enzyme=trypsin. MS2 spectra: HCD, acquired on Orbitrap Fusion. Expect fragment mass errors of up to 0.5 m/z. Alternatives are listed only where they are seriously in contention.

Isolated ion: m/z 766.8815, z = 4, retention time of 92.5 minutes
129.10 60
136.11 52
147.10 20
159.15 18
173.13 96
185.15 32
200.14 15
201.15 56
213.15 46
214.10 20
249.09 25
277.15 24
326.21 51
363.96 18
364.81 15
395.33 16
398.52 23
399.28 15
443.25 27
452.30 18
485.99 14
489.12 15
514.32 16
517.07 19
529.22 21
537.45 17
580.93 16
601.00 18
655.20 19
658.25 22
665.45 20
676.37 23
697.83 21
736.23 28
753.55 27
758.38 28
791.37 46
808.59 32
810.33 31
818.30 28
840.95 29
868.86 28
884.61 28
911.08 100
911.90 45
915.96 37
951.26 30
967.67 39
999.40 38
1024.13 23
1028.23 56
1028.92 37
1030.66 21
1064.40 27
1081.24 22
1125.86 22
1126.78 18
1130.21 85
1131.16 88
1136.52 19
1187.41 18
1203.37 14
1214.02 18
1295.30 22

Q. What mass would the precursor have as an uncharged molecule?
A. The value is 3063.497 Da, the product of (m/z − 1.00728) and 4.

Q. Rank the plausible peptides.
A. TVYLSELPDIISDFAADHNSTEEELKK (confidence 0.99)

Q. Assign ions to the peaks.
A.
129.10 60 y1-H2O
136.11 52 immonium Y
147.10 20 y1
159.15 18 n/a
173.13 96 a2
185.15 32 n/a
200.14 15 n/a
201.15 56 b2
213.15 46 n/a
214.10 20 n/a
249.09 25 n/a
277.15 24 n/a
326.21 51 n/a
363.96 18 n/a
364.81 15 n/a
395.33 16 n/a
398.52 23 n/a
399.28 15 n/a
443.25 27 n/a
452.30 18 n/a
485.99 14 n/a
489.12 15 n/a
514.32 16 n/a
517.07 19 n/a
529.22 21 n/a
537.45 17 n/a
580.93 16 n/a
601.00 18 n/a
655.20 19 n/a
658.25 22 n/a
665.45 20 y11(2+) or a6
676.37 23 n/a
697.83 21 n/a
736.23 28 y13(2+)
753.55 27 n/a
758.38 28 y6-NH3
791.37 46 y21(3+)
808.59 32 n/a
810.33 31 y14(2+)
818.30 28 n/a
840.95 29 n/a
868.86 28 b16(2+)
884.61 28 n/a
911.08 100 y16(2+)
911.90 45 n/a
915.96 37 n/a
951.26 30 n/a
967.67 39 y17(2+)
999.40 38 n/a
1024.13 23 y18(2+)
1028.23 56 n/a
1028.92 37 n/a
1030.66 21 n/a
1064.40 27 n/a
1081.24 22 n/a
1125.86 22 n/a
1126.78 18 n/a
1130.21 85 y20(2+)
1131.16 88 n/a
1136.52 19 b21-H2O(2+)
1187.41 18 n/a
1203.37 14 n/a
1214.02 18 n/a
1295.30 22 n/a

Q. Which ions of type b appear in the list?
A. b2 and b16.

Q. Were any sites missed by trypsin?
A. 1 (after K26).